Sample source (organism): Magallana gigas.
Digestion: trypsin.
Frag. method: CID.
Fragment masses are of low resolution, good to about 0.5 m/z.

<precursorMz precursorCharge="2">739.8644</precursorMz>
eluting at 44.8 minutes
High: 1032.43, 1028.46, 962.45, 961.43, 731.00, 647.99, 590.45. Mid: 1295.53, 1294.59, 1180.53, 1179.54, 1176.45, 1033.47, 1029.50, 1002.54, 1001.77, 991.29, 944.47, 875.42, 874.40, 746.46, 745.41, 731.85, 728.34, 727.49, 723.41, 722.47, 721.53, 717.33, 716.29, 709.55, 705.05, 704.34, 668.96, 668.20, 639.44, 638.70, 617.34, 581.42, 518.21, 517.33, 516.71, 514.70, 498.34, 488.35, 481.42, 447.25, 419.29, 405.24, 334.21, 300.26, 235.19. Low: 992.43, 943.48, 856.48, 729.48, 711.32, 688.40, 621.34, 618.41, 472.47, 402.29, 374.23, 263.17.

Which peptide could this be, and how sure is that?
AIDFASEQENAKR [confident]

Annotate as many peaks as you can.
* 647.99 = y11++
* 961.43 = y8
* 590.45 = y10++
* 731.00 = precursor-H2O++
* 1032.43 = y9
* 962.45 = y8 M+1
* 874.40 = y7
* 617.34 = y5
* 1033.47 = y9 M+1
* 488.35 = y4
* 1294.59 = y11
* 944.47 = y8-NH3
* 300.26 = b3
* 581.42 = y10-H2O++
* 745.41 = y6
* 516.71 = y9++
* 728.34 = y6-NH3
* 1295.53 = y11 M+1
* 875.42 = y7 M+1
* 716.29 = b7-H2O
* 1179.54 = y10
* 518.21 = b5
* 481.42 = y8++
* 447.25 = b4
* 419.29 = a4
* 991.29 = b9
* 1176.45 = b11
* 704.34 = y12++
* 746.46 = y6 M+1
* 1180.53 = y10 M+1
* 943.48 = y8-H2O
* 992.43 = b9 M+1
* 856.48 = y7-H2O
* 729.48 = y6-NH3 M+1
* 618.41 = y5 M+1
* 374.23 = y3

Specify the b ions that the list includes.
b3, b4, b5, b9 and b11.

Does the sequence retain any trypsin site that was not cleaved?
The missed-cleavage count is 1, with no cut after K12.